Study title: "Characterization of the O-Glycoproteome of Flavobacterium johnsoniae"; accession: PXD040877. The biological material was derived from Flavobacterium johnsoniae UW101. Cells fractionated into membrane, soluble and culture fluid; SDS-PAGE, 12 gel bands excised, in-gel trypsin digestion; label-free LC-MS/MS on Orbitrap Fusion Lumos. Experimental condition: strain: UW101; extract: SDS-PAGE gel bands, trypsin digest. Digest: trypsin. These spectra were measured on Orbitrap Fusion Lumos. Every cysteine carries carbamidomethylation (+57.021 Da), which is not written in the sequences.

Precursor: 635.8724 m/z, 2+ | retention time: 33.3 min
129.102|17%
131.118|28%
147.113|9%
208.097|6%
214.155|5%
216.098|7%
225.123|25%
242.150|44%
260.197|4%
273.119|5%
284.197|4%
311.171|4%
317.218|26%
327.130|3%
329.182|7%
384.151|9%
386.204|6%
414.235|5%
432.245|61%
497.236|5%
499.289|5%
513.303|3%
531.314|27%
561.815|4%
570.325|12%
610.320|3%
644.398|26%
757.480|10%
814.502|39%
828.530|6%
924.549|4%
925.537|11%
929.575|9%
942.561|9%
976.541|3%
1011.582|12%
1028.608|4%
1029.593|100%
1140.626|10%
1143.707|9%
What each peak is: 129.102 (y1-H2O); 147.113 (y1); 214.155 (a2); 216.098 (internal QS); 225.123 (b2-NH3); 242.150 (b2); 260.197 (y2); 273.119 (internal SQG); 284.197 (internal GLL); 311.171 (b3-H2O); 317.218 (y3); 329.182 (b3); 386.204 (internal SQGL); 414.235 (y4-H2O); 432.245 (y4); 497.236 (b5-NH3); 531.314 (y5); 570.325 (y11-H2O^2); 610.320 (b6-NH3); 644.398 (y6); 757.480 (y7); 814.502 (y8); 925.537 (y9-NH3); 942.561 (y9); 1011.582 (y10-H2O); 1029.593 (y10); 1140.626 (y11-NH3)
Interpretation: IQSQGLLVN(deam)GLK
Confidence: confident
Chemical formula: C56H99N15O18; Precursor mass error: +0.8 ppm; Cleavages seen: 10 of 11; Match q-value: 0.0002; Protein match: YD repeat protein (Fjoh_0606, A5FMC0); Location: 1367-1378; Taxon: Flavobacterium johnsoniae; Precursor neutral mass: 1269.730 Da